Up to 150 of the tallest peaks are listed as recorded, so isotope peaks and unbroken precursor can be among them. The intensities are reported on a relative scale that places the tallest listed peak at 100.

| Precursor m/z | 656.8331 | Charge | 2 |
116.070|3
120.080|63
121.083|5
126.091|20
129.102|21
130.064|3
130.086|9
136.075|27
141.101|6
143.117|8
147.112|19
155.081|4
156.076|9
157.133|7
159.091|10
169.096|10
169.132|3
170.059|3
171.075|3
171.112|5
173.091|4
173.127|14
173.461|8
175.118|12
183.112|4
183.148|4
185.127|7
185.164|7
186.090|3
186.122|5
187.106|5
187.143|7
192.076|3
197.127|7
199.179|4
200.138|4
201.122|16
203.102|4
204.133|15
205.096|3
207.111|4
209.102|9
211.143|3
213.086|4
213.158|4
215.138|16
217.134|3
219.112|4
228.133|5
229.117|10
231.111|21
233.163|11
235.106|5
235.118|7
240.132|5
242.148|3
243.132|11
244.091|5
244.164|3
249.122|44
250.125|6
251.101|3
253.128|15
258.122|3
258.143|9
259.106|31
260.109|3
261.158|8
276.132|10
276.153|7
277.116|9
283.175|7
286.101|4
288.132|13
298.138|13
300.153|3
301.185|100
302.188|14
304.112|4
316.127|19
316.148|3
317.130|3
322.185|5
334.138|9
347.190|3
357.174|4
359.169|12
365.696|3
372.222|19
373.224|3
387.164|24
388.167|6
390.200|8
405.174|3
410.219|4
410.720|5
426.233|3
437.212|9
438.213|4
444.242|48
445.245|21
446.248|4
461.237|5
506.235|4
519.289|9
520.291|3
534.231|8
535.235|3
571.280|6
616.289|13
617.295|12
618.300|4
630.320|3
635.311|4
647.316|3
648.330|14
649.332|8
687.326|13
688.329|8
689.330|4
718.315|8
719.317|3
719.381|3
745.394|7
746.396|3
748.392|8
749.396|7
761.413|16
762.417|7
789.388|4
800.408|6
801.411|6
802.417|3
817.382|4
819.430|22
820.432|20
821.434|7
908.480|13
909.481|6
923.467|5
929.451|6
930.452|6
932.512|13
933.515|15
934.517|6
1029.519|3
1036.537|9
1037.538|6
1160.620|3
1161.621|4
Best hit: EFGAFLEFAPGK [favoured]; or EFGAFIEFAPGK [outside chance]
The I/L forms fit the peaks equally well.
Peak annotations, assuming the first: 120.080 imm. F, 121.083 imm. F isotope, 129.102 y1-H2O, 130.086 y1-NH3, 147.112 y1, 186.122 y2-H2O, 187.106 y2-NH3, 204.133 y2, 249.122 a2, 250.125 a2 isotope, 259.106 b2-H2O, 260.109 b2-H2O isotope, 276.132 internal FGA, 277.116 b2, 283.175 y3-H2O, 301.185 y3, 302.188 y3 isotope, 316.127 b3-H2O, 317.130 b3-H2O isotope, 334.138 b3, 372.222 y4, 373.224 y4 isotope, 387.164 b4-H2O, 388.167 b4-H2O isotope, 390.200 internal FLE, 405.174 b4, 461.237 internal AFLE, 519.289 y5, 520.291 y5 isotope, 534.231 b5-H2O, 535.235 b5-H2O isotope, 630.320 y6-H2O, 647.316 b6-H2O, 648.330 y6, 649.332 y6 isotope, 761.413 y7, 762.417 y7 isotope, 908.480 y8, 909.481 y8 isotope, 1036.537 y10, 1037.538 y10 isotope

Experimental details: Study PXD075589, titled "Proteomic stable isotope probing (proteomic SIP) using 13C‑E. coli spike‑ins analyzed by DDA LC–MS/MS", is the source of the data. Sample conditions: organism: mouse gut microbiome with Escherichia coli spike-in; material: feces peptides spiked with E. coli peptides; treatment: 13C-labeled E. coli peptide spike-in; dose: 50 atom% 13C. For digestion, trypsin was used. Fragment spectra were generated by HCD and measured on Orbitrap Fusion.